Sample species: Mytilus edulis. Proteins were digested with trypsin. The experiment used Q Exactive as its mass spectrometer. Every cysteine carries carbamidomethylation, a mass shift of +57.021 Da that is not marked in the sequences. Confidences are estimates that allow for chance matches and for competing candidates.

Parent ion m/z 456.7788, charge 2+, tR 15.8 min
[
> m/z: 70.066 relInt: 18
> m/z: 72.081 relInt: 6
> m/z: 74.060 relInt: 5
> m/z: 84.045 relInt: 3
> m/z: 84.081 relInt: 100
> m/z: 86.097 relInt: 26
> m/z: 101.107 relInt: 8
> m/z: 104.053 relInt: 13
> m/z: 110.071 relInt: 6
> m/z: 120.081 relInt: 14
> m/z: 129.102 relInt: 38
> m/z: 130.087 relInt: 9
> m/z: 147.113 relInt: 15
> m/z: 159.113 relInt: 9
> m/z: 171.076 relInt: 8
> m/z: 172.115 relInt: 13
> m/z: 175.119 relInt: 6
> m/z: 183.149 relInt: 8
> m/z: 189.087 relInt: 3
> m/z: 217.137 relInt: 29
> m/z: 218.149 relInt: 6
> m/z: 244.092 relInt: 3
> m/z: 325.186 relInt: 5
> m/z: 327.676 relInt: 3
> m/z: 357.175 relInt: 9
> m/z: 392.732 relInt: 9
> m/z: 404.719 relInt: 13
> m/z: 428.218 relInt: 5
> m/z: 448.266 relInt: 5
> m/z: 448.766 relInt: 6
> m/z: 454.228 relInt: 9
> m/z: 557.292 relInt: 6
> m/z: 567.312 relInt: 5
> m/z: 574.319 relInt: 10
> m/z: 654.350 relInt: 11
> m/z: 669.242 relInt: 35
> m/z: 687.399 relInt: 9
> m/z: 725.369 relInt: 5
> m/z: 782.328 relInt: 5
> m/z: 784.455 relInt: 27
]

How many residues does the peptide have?
The peptide has 8 residues.

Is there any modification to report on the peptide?
No, nothing to report.

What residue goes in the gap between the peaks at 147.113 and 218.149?
Gap 71.036: alanine (A), residue mass 71.037.

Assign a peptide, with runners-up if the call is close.
1. KPINELAK [0.99]

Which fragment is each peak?
y1 +K 147.113, y2 +A 218.149, y5 +NEL 574.319, y6 +I 687.399, y7 +P 784.455, y7++ 392.732, y1-H2O 129.102, y1-NH3 130.087, y5-NH3 557.292, a1 101.107, p-NH3++ 448.266, PIN internal 325.186, INE internal 357.175, PINE internal 454.228, PINEL internal 567.312, Imm-P 70.066, Imm-E-H2O 84.045, Imm-K-NH3 84.081, Imm-L/I 86.097

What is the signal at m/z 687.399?
It is y6 at m/z 687.399: the last 6 residues (INELAK), charge 1+.

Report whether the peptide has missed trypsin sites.
Zero missed sites.

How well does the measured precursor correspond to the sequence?
The calculated m/z is 456.7793, so the error is -1.1 ppm.

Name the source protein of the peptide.
DAB2 (MEDL_3082, A0A8S3PY17), residues 551 to 558 (other genes whose proteins hold it: 1).